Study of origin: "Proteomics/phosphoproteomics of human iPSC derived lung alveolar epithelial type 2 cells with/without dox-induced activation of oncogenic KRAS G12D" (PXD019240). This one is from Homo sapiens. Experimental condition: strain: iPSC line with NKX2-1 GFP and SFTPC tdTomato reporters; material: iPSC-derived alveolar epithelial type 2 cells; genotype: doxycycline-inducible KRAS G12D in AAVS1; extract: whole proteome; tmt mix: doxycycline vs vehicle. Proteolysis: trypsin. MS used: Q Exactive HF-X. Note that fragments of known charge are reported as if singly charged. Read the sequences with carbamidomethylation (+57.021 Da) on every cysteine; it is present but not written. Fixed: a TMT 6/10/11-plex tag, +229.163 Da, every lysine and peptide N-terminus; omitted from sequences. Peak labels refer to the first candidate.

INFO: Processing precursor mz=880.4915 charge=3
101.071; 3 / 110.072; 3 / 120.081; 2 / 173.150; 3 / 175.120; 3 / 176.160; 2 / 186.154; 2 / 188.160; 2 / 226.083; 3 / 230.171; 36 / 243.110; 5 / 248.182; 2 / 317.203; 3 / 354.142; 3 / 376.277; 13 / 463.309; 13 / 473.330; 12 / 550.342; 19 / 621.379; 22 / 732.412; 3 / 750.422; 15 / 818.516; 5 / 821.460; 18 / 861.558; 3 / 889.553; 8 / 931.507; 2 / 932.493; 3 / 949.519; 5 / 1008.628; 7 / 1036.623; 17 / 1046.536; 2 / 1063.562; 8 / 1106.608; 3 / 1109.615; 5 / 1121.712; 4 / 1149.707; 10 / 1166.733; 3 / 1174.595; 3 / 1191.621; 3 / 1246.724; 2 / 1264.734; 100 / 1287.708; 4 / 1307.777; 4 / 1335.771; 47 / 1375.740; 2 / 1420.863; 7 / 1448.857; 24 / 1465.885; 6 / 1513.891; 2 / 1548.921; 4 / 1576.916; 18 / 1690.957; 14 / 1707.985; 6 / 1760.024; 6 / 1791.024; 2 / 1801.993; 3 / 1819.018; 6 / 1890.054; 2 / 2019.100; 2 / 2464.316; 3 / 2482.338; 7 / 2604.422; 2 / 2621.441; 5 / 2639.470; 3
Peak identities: y1 +K 376.28, y2 +S 463.31, y3 +S 550.34, y4 +A 621.38, y5 +E 750.42, y6 +A 821.46, y7 +Q 949.52, y8 +N 1063.56, y9 +Q 1191.62, y11 +AL 1375.74, b1 +S 317.20, b4 +GSK 818.52, b5 +A 889.55, b6 +F 1036.62, b7 +L 1149.71, b8 +D 1264.73, b9 +A 1335.77, b10 +L 1448.86, b11 +Q 1576.92, b12 +N 1690.96, b13 +Q 1819.02, b14 +A 1890.05, b15 +E 2019.10, y5-18 732.41, y7-18 931.51, y7-17 932.49, y8-17 1046.54, y9-17 1174.60, b8-18 1246.72, b13-17 1801.99, a5 861.56, a6 1008.63, a7 1121.71, a9 1307.78, a10 1420.86, a11 1548.92, a13 1791.02, precursor 2639.47, QN internal 243.11, imm Q 101.07, imm F 120.08, cleaved tag 230.17
Putative IDs: {"SGSKAFLDALQNQAEASSK": 0.99}
Monoisotopic mass: 2638.4535 Da; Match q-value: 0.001; Observed mass: 2638.453 Da; Stretches of unproven order: G2-K4